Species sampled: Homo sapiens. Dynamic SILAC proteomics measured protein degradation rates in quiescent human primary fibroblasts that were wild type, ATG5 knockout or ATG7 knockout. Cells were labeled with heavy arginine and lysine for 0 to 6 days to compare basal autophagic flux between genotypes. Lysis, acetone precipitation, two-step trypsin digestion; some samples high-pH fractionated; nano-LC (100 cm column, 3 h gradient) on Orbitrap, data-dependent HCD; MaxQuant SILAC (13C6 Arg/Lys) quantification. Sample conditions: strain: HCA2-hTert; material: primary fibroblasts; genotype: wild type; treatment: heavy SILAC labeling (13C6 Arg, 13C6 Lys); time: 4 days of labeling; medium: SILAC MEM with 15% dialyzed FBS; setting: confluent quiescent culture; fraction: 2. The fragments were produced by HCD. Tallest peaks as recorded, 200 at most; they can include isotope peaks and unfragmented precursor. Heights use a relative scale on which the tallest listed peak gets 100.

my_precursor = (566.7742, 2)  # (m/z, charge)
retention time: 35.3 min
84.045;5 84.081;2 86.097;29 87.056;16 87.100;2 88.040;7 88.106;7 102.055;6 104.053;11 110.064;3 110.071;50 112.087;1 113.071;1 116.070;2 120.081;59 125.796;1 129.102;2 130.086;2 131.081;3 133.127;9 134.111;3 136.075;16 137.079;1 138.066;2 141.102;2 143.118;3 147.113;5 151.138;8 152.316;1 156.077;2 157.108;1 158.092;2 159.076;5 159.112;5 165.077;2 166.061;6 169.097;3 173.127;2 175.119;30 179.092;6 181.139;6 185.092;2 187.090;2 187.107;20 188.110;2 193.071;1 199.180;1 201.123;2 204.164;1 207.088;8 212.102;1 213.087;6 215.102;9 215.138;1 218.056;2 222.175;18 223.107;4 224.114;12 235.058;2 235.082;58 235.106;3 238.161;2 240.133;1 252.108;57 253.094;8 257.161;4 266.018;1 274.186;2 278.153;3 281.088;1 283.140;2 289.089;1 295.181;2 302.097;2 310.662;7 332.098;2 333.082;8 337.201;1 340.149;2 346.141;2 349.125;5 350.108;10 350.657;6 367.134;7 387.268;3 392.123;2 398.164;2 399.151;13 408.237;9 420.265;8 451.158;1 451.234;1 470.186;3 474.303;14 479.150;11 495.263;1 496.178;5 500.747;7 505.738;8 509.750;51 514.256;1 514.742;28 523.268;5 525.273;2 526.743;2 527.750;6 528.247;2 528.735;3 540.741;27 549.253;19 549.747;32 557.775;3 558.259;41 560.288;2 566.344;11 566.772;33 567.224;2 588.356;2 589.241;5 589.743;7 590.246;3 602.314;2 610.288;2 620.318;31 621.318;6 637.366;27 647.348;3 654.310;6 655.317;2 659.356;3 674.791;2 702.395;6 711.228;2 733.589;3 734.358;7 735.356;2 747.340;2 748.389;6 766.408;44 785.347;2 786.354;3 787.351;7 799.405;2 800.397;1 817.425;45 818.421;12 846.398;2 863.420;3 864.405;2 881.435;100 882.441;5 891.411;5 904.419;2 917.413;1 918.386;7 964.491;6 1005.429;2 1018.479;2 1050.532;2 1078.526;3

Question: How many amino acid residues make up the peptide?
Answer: Length: 9 residues.

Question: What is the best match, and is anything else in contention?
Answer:
1. NHDEYSLVR, confident, 99%

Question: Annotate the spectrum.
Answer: 175.119 y1 | 274.186 y2 | 387.268 y3 | 474.303 y4 | 637.366 y5 | 766.408 y6 | 881.435 y7 | 509.750 y8++ | 252.108 b2 | 367.134 b3 | 496.178 b4 | 157.108 y1-H2O | 158.092 y1-NH3 | 257.161 y2-NH3 | 863.420 y7-H2O | 864.405 y7-NH3 | 500.747 y8-H2O++ | 235.082 b2-NH3 | 349.125 b3-H2O | 350.108 b3-NH3 | 479.150 b4-NH3 | 87.056 a1 | 224.114 a2 | 558.259 precursor-NH3++ | 566.772 precursor++ | 173.127 SL-CO internal | 201.123 SL internal | 253.094 HD internal | 84.045 imm. E-H2O | 86.097 imm. L/I | 88.040 imm. D | 102.055 imm. E | 110.071 imm. H | 112.087 imm. R-NH3 | 136.075 imm. Y | 87.100 imm. L/I M+1 | 137.079 imm. Y M+1 | 882.441 y7 M+1

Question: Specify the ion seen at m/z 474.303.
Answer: You are looking at y4 at m/z 474.303, which corresponds to the last 4 residues (SLVR), charge 1+.

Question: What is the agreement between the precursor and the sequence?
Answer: The theoretical m/z is 566.7727, which gives an error of +2.6 ppm.